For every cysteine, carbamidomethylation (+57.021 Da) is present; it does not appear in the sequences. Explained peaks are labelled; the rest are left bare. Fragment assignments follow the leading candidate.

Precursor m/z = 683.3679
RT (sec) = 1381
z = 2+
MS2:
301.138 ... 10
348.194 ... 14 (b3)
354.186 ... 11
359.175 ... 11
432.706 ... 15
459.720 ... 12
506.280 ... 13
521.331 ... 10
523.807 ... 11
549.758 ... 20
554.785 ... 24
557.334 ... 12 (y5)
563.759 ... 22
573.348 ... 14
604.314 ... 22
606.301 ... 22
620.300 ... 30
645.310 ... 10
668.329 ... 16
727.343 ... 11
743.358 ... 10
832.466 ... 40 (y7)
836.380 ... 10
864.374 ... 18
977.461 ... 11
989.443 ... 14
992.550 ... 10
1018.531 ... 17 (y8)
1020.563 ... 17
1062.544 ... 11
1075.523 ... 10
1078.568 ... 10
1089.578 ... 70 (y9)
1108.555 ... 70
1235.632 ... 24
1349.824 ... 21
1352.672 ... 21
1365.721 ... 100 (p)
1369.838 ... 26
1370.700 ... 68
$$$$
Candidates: {"YLAWFQQKPGK": "65%"}

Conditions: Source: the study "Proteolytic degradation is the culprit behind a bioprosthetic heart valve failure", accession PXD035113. The specimen is from Homo sapiens. The proteins were cleaved with trypsin. Mass spectrometer used: maXis.